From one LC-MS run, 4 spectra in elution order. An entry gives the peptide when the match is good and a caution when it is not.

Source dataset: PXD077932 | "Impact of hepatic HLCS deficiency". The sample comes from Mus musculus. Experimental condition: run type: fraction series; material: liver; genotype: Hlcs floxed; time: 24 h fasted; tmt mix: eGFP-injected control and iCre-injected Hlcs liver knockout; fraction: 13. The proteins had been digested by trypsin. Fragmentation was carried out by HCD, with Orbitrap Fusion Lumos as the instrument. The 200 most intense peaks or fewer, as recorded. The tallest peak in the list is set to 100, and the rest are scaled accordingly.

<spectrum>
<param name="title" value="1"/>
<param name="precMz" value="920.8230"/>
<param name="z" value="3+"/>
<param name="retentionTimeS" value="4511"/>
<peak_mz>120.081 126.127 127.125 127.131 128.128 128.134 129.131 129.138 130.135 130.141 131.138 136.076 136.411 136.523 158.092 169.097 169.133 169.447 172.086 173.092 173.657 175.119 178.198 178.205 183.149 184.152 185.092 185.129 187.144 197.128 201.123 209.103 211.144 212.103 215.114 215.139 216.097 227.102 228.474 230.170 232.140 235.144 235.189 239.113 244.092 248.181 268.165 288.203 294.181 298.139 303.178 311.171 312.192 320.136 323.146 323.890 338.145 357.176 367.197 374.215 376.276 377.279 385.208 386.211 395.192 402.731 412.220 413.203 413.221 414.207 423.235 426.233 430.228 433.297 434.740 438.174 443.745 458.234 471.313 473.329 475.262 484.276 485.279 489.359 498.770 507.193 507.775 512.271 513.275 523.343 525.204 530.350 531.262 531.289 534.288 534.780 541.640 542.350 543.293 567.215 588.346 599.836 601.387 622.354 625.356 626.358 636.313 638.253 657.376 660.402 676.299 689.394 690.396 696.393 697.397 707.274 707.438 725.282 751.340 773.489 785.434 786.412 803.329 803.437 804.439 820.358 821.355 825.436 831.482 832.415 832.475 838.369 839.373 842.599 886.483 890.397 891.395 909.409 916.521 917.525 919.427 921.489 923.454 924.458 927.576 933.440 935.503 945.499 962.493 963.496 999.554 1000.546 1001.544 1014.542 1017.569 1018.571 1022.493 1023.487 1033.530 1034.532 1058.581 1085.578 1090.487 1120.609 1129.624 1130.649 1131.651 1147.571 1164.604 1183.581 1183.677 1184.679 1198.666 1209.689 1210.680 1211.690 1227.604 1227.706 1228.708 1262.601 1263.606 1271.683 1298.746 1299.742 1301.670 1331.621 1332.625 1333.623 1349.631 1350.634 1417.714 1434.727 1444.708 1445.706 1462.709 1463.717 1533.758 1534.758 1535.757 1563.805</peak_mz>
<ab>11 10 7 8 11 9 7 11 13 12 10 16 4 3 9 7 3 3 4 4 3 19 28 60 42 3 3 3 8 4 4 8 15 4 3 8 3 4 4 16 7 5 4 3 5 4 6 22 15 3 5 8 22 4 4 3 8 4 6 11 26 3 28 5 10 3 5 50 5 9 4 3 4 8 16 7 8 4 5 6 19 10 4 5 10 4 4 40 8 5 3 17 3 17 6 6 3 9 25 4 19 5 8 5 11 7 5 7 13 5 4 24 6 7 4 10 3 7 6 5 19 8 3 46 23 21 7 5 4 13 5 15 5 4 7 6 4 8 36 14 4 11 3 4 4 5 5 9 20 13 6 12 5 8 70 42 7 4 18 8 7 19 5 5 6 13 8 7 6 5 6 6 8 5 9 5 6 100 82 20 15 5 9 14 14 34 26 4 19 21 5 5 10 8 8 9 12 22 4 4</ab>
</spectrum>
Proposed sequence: [TMT6plex]-GLAADQTQALYVGDAILSVNGADLR (very likely, 90%)
Annotation:
tag reporter: 126.127
tag reporter: 127.125
tag reporter: 127.131
tag reporter: 128.128
tag reporter: 128.134
tag reporter: 129.131
tag reporter: 129.138
tag reporter: 130.135
tag reporter: 130.141
tag reporter: 131.138
imm Y: 136.076
y1-NH3: 158.092
y1: 175.119
tag ion: 230.170
y2: 288.203
b3: 471.313
y5: 531.289
b4: 542.350
b5: 657.376
b6: 785.434
y24+++: 825.436
b7: 886.483
b8: 1014.542
b9: 1085.578
b10: 1198.666

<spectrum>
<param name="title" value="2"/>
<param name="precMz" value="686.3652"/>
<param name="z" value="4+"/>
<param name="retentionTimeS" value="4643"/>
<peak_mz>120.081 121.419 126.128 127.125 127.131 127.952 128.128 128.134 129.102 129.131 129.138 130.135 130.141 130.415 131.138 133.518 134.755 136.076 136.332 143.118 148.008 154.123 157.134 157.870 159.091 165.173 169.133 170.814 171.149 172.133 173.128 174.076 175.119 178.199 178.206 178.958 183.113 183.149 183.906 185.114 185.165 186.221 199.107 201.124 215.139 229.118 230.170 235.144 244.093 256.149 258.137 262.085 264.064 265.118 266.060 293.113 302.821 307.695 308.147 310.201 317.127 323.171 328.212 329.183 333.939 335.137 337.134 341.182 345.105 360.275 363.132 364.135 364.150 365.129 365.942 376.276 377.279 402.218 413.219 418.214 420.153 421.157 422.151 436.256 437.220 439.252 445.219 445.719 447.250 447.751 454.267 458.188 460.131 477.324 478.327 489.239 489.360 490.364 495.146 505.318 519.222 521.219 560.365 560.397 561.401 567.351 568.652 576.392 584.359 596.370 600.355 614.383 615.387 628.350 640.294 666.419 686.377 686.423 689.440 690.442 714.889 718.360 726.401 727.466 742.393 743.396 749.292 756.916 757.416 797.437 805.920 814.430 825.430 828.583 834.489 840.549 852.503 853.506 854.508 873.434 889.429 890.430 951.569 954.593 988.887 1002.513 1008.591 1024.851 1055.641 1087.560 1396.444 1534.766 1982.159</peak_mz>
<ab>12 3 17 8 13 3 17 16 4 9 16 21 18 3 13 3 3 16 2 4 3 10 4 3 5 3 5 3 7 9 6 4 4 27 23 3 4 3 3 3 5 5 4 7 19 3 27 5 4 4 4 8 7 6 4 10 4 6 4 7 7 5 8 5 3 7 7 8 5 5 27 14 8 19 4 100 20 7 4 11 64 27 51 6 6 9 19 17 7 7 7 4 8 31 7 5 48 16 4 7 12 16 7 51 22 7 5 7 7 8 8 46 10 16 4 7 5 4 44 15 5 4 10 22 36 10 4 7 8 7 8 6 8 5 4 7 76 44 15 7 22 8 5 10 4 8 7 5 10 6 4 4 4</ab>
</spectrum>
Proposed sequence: [TMT6plex]-DGP[Oxidation]LNM[Oxidation]ILDDGGDLTNLIHTK[TMT6plex] (likely, 70%)
Annotation:
tag reporter: 126.128
tag reporter: 127.125
tag reporter: 127.131
tag reporter: 128.128
tag reporter: 128.134
tag reporter: 129.131
tag reporter: 129.138
tag reporter: 130.135
tag reporter: 130.141
tag reporter: 131.138
tag ion: 230.170
y3++: 307.695
int(LTN): 329.183
int(P[Oxidation]LN): 341.182
int(DDGG): 345.105
y1: 376.276
y1 iso1: 377.279
b2: 402.218
y2: 477.324
y2 iso1: 478.327
int(M[Oxidation]ILD): 489.239
y3-H2O: 596.370
a4: 600.355
y3: 614.383
y3 iso1: 615.387
b4: 628.350
y4: 727.466
b5: 742.393
b5 iso1: 743.396
y12++: 756.916
y12++ iso1: 757.416
y13-NH3++: 805.920
y13++: 814.430
b6-CH4SO: 825.430
y5: 840.549
b6: 889.429
b6 iso1: 890.430
y6: 954.593
b7: 1002.513
y7: 1055.641

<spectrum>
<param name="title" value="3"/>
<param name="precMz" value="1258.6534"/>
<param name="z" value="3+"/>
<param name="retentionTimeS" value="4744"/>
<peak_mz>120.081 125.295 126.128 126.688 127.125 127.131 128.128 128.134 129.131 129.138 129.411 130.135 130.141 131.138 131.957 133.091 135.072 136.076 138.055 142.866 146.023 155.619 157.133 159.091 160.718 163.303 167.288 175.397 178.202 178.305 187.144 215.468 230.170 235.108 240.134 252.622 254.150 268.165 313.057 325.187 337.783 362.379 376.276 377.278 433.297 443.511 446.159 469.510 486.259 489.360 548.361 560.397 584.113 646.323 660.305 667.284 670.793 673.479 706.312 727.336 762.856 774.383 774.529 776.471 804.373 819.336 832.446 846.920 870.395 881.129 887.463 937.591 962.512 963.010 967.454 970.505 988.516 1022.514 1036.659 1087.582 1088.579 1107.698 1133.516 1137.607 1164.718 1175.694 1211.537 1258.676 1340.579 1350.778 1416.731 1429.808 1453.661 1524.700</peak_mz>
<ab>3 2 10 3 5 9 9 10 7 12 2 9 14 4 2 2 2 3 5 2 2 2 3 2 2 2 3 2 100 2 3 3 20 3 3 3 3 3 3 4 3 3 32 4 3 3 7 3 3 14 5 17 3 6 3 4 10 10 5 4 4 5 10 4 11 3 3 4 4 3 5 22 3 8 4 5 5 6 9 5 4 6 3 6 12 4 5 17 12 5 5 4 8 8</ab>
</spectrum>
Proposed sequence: [TMT6plex]-SVDDAGITVIGELGLDPGLDHM[Oxidation]LAMETIDTAK[TMT6plex] via the M+2 peak (toss-up, 60%); else [TMT6plex]-SVDDAGITVIGELGLDP[Oxidation]GLDHMLAMETIDTAK[TMT6plex] via the M+2 peak (long shot, 20%); else [TMT6plex]-SVDDAGITVIGELGLDPGLDHMLAM[Oxidation]ETIDTAK[TMT6plex] via the M+2 peak (long shot, 5%)
Too few site-determining ions to place the modification firmly.
Annotation for the first candidate:
tag reporter: 126.128
tag reporter: 127.125
tag reporter: 127.131
tag reporter: 128.128
tag reporter: 128.134
tag reporter: 129.131
tag reporter: 129.138
tag reporter: 130.135
tag reporter: 130.141
tag reporter: 131.138
tag ion: 230.170
y1: 376.276
y1 iso1: 377.278
y3: 548.361
b4: 646.323
b6: 774.383
y5: 776.471
b7: 887.463
b8-H2O: 970.505
b8: 988.516
b9: 1087.582
b9 iso1: 1088.579
y8: 1137.607

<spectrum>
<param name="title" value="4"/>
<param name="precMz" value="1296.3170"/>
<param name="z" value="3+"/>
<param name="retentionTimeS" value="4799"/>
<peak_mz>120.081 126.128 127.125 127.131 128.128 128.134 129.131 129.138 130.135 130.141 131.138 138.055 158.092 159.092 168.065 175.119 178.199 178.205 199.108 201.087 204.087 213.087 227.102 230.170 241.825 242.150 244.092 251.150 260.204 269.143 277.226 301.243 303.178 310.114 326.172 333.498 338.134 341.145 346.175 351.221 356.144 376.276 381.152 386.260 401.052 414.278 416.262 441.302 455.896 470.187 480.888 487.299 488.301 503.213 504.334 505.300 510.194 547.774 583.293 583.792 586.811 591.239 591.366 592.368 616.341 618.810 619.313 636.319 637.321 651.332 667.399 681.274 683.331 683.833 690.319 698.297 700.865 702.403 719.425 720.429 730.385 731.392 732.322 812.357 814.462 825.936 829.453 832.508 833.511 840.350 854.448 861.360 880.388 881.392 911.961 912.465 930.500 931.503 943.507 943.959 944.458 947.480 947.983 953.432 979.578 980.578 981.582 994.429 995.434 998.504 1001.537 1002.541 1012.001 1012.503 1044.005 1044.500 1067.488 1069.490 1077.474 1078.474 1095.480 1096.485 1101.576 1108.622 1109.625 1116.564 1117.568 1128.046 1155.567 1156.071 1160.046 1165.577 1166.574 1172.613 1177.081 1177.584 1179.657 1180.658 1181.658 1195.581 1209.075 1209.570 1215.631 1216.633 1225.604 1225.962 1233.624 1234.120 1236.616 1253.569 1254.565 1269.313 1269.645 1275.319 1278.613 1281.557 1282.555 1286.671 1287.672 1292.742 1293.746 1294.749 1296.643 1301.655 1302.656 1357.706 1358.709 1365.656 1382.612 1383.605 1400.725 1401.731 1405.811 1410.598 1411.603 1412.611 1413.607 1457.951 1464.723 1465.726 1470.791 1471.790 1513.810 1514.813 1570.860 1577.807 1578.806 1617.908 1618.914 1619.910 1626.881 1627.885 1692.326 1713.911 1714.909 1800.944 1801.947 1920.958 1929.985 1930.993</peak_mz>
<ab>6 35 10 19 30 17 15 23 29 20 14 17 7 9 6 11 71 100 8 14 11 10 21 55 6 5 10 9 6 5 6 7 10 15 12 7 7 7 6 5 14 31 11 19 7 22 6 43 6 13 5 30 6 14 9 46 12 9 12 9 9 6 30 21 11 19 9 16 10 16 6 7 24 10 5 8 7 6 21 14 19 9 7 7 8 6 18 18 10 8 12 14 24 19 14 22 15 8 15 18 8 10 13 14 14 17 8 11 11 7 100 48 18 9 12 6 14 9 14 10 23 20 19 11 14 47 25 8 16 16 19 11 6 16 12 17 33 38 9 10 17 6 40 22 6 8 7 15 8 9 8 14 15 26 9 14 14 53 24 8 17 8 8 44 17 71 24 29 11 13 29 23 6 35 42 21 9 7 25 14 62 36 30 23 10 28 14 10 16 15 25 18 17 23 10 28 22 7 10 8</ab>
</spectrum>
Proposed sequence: M[Oxidation]K[TMT6plex]PEFESAAEVLHGDAESSGVLAAVDATVNEALAGR (near certain, 99%)
Annotation:
imm F: 120.081
tag reporter: 126.128
tag reporter: 127.125
tag reporter: 127.131
tag reporter: 128.128
tag reporter: 128.134
tag reporter: 129.131
tag reporter: 129.138
tag reporter: 130.135
tag reporter: 130.141
tag reporter: 131.138
y1-NH3: 158.092
y1: 175.119
tag ion: 230.170
int(AAV): 242.150
int(GDA): 244.092
y3: 303.178
int(HGD): 310.114
int(HGDA): 381.152
y4: 416.262
b2-CH4SO: 441.302
y5: 487.299
y5 iso1: 488.301
int(PEFE): 503.213
b2: 505.300
b7++: 547.774
b8++: 583.293
b8++ iso1: 583.792
y6: 616.341
b9++: 618.810
b9++ iso1: 619.313
b4-CH4SO: 667.399
b10++: 683.331
b10++ iso1: 683.833
y7: 730.385
y7 iso1: 731.392
b5-CH4SO: 814.462
y8: 829.453
y9: 930.500
y9 iso1: 931.503
b6-CH4SO: 943.507
b15++: 943.959
b15++ iso1: 944.458
y10: 1001.537
y10 iso1: 1002.541
b17++: 1044.005
b17++ iso1: 1044.500
b8-CH4SO: 1101.576
y11: 1116.564
y11 iso1: 1117.568
y24++: 1155.567
y24++ iso1: 1156.071
b8: 1165.577
b8 iso1: 1166.574
b9-CH4SO: 1172.613
b21++: 1209.075
b21++ iso1: 1209.570
y12: 1215.631
y12 iso1: 1216.633
b9: 1236.616
y13: 1286.671
y13 iso1: 1287.672
b10-CH4SO: 1301.655
b10-CH4SO iso1: 1302.656
y14: 1357.706
y14 iso1: 1358.709
b10: 1365.656
b11-CH4SO: 1400.725
b11-CH4SO iso1: 1401.731
b11: 1464.723
b11 iso1: 1465.726
y15: 1470.791
y15 iso1: 1471.790
b12-CH4SO: 1513.810
b12-CH4SO iso1: 1514.813
b12: 1577.807
b12 iso1: 1578.806
y17: 1626.881
y17 iso1: 1627.885
y18: 1713.911
y18 iso1: 1714.909
y19: 1800.944
y19 iso1: 1801.947
y20: 1929.985
y20 iso1: 1930.993